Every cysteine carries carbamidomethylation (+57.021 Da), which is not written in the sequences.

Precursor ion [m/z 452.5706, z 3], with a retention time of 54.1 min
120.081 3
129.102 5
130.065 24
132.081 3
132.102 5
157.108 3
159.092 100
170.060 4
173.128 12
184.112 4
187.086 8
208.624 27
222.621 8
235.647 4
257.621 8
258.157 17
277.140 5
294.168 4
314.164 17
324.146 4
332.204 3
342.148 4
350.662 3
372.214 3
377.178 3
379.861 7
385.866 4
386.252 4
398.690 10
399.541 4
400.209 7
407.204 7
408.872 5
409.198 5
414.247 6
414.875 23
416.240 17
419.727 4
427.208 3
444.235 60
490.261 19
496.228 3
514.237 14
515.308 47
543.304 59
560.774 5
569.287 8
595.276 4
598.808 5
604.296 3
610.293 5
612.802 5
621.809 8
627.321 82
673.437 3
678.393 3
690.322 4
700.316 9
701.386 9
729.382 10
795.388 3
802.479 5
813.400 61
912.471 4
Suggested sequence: RTWVWHRDSL
ID confidence: 0.99
Modified residues: none
Chemical formula: C62H90N20O15
Precursor error: +0.4 ppm
Share of listed intensity explained: 70%
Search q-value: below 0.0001
From protein: E3 ubiquitin-protein ligase (LOC113498820, A0A7E5W2M6)
Position in protein: 1909-1918
Organism: Trichoplusia ni
Neutral mass: 1354.690 Da
Stretches of unproven order: R1-T2, R7-D8
Assigned peaks:
120.081 3 unknown
129.102 5 unknown
130.065 24 unknown
132.081 3 unknown
132.102 5 y1
157.108 3 unknown
159.092 100 immonium W
170.060 4 unknown
173.128 12 unknown
184.112 4 unknown
187.086 8 unknown
208.624 27 unknown
222.621 8 b3²⁺
235.647 4 unknown
257.621 8 unknown
258.157 17 b2
277.140 5 unknown
294.168 4 int HR
314.164 17 y5²⁺
324.146 4 int WH
332.204 3 unknown
342.148 4 unknown
350.662 3 unknown
372.214 3 unknown
377.178 3 unknown
379.861 7 unknown
385.866 4 unknown
386.252 4 unknown
398.690 10 y6-NH3²⁺
399.541 4 unknown
400.209 7 unknown
407.204 7 y6²⁺
408.872 5 unknown
409.198 5 unknown
414.247 6 unknown
414.875 23 unknown
416.240 17 a3
419.727 4 unknown
427.208 3 b3-NH3
444.235 60 b3
490.261 19 y4
496.228 3 int HRDS
514.237 14 unknown
515.308 47 a4
543.304 59 b4
560.774 5 b8-NH3²⁺
569.287 8 b8²⁺
595.276 4 int WHRD
598.808 5 unknown
604.296 3 b9-NH3²⁺
610.293 5 y5-NH3
612.802 5 b9²⁺
621.809 8 unknown
627.321 82 y5
673.437 3 unknown
678.393 3 unknown
690.322 4 unknown
700.316 9 unknown
701.386 9 a5
729.382 10 b5
795.388 3 y6-H2O
802.479 5 unknown
813.400 61 y6
912.471 4 y7

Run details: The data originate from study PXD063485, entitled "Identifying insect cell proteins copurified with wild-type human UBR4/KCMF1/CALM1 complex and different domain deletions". organism=Trichoplusia ni. Sample conditions: strain: High Five cells; material: purified recombinant human UBR4/KCMF1/CALM1 complex with copurified insect proteins; extract: HisTrap affinity and size-exclusion purification. The digesting enzyme was trypsin. For these measurements the instrument was Orbitrap Exploris 480 and fragmentation was done by HCD.